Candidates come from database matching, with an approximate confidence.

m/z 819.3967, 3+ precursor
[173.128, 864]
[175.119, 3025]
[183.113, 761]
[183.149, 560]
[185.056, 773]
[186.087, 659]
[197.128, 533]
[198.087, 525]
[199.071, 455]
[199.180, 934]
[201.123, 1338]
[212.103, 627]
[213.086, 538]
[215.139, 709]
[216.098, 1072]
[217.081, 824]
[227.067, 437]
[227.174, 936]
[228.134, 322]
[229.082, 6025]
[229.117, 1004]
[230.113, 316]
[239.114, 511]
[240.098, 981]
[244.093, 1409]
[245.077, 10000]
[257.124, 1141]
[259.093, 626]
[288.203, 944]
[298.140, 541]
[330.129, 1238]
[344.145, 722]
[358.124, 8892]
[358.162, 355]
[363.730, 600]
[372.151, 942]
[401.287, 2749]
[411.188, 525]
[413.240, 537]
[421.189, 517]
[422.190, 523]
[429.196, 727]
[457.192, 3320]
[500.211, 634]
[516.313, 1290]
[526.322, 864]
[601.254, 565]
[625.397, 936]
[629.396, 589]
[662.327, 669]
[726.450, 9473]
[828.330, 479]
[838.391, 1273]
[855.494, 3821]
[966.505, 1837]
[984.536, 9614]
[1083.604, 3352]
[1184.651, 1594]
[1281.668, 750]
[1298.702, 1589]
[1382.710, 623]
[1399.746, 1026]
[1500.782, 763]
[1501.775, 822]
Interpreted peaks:
173.128 internal TV-CO
175.119 y1
183.113 internal TV-H2O
198.087 internal TN-H2O
199.180 internal LI-CO
201.123 internal TV
212.103 internal QT-H2O
216.098 internal TN
217.081 internal DE-CO
227.067 internal DE-H2O
227.174 internal LI
229.082 b2
229.117 internal EV
230.113 internal QT
244.093 internal DQ
245.077 internal DE
257.124 internal QQ
259.093 internal EE
288.203 y2
330.129 a3
344.145 internal DEV
358.124 b3
358.162 internal VEE
363.730 y6 2+
372.151 internal DQQ
401.287 y3
429.196 a4
457.192 b4
500.211 internal DQQQ
516.313 y4
629.396 y5
726.450 y6
828.330 b7
855.494 y7
984.536 y8
1083.604 y9
1184.651 y10
1281.668 y11-NH3
1298.702 y11
1382.710 y12-NH3
1399.746 y12
1500.782 y13
1501.775 y13 isotope
Shortlist:
1. (ac)-ADEVDQQQTTNTVEEPLDLIR - 99%
PTMs: acetylation on the N-terminus
Calculated mass: 2455.1714 Da
Error: -1.3 ppm
Explained intensity: 86%
Backbone bonds with an ion: 17 of 20
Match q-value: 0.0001
Species: Taeniopygia guttata
Neutral mass: 2455.168 Da

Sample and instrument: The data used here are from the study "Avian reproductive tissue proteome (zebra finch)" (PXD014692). Biological source: Taeniopygia guttata. The sample: run type: fraction series; extract: RIPA buffer protein extract, SDS-PAGE in-gel tryptic digest. Digestion was done with trypsin. Recorded with HCD fragmentation (instrument: Q Exactive).